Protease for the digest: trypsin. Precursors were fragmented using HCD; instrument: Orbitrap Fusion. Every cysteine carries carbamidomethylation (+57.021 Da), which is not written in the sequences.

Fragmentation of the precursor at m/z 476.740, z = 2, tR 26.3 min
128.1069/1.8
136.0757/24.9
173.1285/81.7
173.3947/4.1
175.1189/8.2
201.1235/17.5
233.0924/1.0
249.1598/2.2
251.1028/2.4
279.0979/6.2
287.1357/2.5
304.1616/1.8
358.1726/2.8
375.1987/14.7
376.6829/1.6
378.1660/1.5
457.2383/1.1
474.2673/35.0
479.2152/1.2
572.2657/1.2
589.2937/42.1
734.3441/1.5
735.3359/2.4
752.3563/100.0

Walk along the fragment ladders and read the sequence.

The neutral mass is 951.465 Da for the 2+ precursor at m/z 476.740.

y fragments, read from the C-terminus, starting with one water and one proton (19.018):
y1 175.1189: +156.1011 = R
y2 304.1616: +129.0427 = E
y3 375.1987: +71.0371 = A
y4 474.2673: +99.0686 = V
y5 589.2937: +115.0264 = D
y6 752.3563: +163.0626 = Y
Subtract the last y ion from the whole peptide (MH+): 200.12 = a gap that could be L/I + S, or T + V

The b ladder begins at 1.007 (a proton) and is read from the N-terminus:
b2 201.1235: +200.1162 = a gap that could be L/I + S, or T + V
b4 479.2152: +278.0917 = a gap that could be D + Y, or F + M, or M + M(+15.99)

Sequence with mass gaps: [gap 200.1162]YDVAER.

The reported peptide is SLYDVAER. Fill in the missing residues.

The gap of 200.1162 is SL, calculated 200.116.
Its calculated mass is 951.466 Da, and the precursor gives 951.465.

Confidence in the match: confident, 99%
Peak labels: y1 at 175.1189, y2 at 304.1616, y3 at 375.1987, y4 at 474.2673, y5 at 589.2937, y6 at 752.3563, y6++ at 376.6829, b2 at 201.1235, b4 at 479.2152, y2-NH3 at 287.1357, y3-NH3 at 358.1726, y4-NH3 at 457.2383, y5-NH3 at 572.2657, y6-H2O at 734.3441, y6-NH3 at 735.3359, a2 at 173.1285, int(YD-CO) at 251.1028, int(YD) at 279.0979, int(YDV) at 378.1660, immonium Y at 136.0757